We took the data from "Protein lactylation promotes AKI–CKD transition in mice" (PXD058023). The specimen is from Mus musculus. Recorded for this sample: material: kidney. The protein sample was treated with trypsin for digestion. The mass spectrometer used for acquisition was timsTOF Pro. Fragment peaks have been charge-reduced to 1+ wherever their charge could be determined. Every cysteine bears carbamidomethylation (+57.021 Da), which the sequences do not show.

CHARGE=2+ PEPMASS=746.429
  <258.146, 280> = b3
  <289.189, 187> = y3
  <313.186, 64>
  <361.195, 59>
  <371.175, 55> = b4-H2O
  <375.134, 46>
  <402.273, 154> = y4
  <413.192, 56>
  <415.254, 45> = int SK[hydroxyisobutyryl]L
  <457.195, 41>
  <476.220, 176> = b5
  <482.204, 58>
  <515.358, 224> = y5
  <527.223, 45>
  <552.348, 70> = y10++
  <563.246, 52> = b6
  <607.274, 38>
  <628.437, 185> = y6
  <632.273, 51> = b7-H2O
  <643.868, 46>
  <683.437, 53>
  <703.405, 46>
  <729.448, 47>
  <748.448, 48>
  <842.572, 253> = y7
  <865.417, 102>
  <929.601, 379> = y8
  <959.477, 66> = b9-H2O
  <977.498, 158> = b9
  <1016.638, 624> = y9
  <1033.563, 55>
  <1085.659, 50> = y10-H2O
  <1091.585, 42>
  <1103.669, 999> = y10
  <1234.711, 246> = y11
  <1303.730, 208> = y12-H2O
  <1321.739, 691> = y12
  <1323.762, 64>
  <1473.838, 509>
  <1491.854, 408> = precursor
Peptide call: GISMSSSK[hydroxyisobutyryl]LLLAAK
ID confidence: fairly confident
Runners-up: none close
PTMs: hydroxyisobutyrylation on K8
Formula: C65H118N16O21S
Calculated monoisotopic mass: 1490.8378 Da
Matched intensity: 80%
Bond coverage: 10 of 13
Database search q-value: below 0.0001
Protein: Talin-1 (Tln1, P26039)
Precursor neutral mass: 1490.843 Da
Residues whose order the peaks leave open: G1-I2, A12-K14